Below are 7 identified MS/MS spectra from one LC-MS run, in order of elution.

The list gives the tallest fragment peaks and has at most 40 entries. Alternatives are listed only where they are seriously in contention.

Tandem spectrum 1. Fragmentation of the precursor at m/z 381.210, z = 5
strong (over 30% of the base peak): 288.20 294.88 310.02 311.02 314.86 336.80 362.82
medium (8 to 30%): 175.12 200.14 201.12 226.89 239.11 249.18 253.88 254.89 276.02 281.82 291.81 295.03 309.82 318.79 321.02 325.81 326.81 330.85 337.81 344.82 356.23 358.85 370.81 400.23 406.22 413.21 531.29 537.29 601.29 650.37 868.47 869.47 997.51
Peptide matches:
#1 IKNITPTHESIHQDIR [fairly high]
From protein: P-type sodium-transporting ATPase4 (PBANKA_0610400, A0A509AJJ3)
Ion assignments: y1 175.12 | y2 288.20 | y4 531.29 | y7 868.47 | y8 997.51 | b3 356.23 | y7 iso1 869.47

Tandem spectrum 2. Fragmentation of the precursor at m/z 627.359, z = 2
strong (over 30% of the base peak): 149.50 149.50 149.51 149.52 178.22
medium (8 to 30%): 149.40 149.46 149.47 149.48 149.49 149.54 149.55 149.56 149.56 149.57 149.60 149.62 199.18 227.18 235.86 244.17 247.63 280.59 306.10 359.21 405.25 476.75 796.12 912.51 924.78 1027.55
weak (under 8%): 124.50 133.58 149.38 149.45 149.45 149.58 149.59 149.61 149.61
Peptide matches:
#1 IIDELKNPSPK [fairly high]
From protein: carbamoyl-phosphate synthase (ammonia) (PBANKA_1406700, A0A509ARA6)
Ion assignments: y2 244.17 | y8 912.51 | y9 1027.55 | b2 227.18 | a2 199.18

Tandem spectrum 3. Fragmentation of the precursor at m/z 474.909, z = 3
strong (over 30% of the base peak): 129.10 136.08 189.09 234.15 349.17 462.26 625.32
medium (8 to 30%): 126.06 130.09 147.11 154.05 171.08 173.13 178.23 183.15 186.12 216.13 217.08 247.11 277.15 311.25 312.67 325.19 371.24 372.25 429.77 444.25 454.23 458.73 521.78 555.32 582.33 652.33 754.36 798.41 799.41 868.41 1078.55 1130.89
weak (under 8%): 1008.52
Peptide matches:
#1 SEKPLNEYLDSK [high]
From protein: Dynein heavy chain, putative (PBANKA_0925400, A0A509AM69)
Ion assignments: y1 147.11 | y2 234.15 | y3 349.17 | y4 462.26 | y5 625.32 | y6 754.36 | y7 868.41 | y9 1078.55 | b2 217.08 | b5 555.32 | b7 798.41 | y1-H2O 129.10 | y1-NH3 130.09 | y2-H2O 216.13 | y4-H2O 444.25 | b6-NH3 652.33 | a2 189.09 | internal YL 277.15 | internal PLN 325.19 | internal PLNE 454.23 | Imm-Y 136.08

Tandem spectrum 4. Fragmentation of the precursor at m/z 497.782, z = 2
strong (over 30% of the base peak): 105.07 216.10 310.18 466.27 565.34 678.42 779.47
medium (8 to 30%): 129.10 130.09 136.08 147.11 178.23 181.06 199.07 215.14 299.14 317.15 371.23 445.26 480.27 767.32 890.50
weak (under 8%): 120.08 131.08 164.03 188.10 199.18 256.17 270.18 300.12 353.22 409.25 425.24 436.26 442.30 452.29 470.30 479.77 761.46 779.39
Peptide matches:
#1 SQTLVGVYK [high]
From protein: Structural maintenance of chromosomes protein 1, putative (PBANKA_0917500, A0A509APU6)
Ion assignments: y1 147.11 | y2 310.18 | y3 409.25 | y4 466.27 | y5 565.34 | y6 678.42 | y7 779.47 | b2 216.10 | b3 317.15 | y1-H2O 129.10 | y1-NH3 130.09 | y7-H2O 761.46 | y8-NH3 890.50 | y8-H2O(2+) 445.26 | b2-NH3 199.07 | b3-H2O 299.14 | b3-NH3 300.12 | a2 188.10 | internal TL 215.14 | internal VGV 256.17 | internal LVG 270.18 | internal TLVG 371.23 | Imm-Y 136.08

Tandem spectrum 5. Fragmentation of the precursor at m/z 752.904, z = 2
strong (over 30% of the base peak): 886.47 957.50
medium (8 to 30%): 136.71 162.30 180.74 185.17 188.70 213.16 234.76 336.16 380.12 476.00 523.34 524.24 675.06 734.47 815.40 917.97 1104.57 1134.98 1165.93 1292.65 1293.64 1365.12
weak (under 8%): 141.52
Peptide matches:
#1 VLSTFAPSNQAIEK [fairly high]
From protein: Cullin-1, putative (PBANKA_1426500, A0A509AQL7)
Ion assignments: y8 886.47 | y9 957.50 | y10 1104.57 | y12 1292.65 | b2 213.16 | a2 185.17 | internal STF 336.16

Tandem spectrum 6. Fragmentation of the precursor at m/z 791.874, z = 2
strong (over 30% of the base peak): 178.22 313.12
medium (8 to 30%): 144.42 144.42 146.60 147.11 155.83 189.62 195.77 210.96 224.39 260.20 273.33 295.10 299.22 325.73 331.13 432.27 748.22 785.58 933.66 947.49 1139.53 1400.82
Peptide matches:
#1 ESNLQM[Oxidation]DDNFILK [fairly high]
From protein: Dynein heavy chain, putative (PBANKA_0507300, A0A509AIQ6)
Ion assignments: y1 147.11 | y2 260.20 | y9 1139.53 | b3 331.13 | y8-CH4SO 947.49 | b3-H2O 313.12

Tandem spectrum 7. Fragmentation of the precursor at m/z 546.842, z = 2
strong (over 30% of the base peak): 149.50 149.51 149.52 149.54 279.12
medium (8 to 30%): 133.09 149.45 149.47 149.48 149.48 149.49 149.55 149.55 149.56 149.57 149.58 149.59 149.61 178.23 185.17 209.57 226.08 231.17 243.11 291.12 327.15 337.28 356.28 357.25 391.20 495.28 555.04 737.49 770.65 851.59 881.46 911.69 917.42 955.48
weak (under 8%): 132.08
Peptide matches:
#1 NQIGIPIPIK [fairly high]
From protein: TOG domain-containing protein (PBANKA_1337500, A0A509AS96)
Ion assignments: y3 357.25 | y7 737.49 | b2 243.11 | b2-NH3 226.08

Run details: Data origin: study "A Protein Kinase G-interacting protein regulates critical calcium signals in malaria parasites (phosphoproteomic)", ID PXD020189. Sample source (organism): Plasmodium berghei ANKA. Proteins separated by SDS-PAGE, 180-220 kDa band excised, in-gel trypsin digestion, TiO2 then Fe-NTA phosphopeptide enrichment; nanoLC C18 90 min gradient, Orbitrap Fusion Lumos DDA with HCD. The sample: strain: ANKA. Digestion enzyme: trypsin. Which instrument? Orbitrap Fusion Lumos.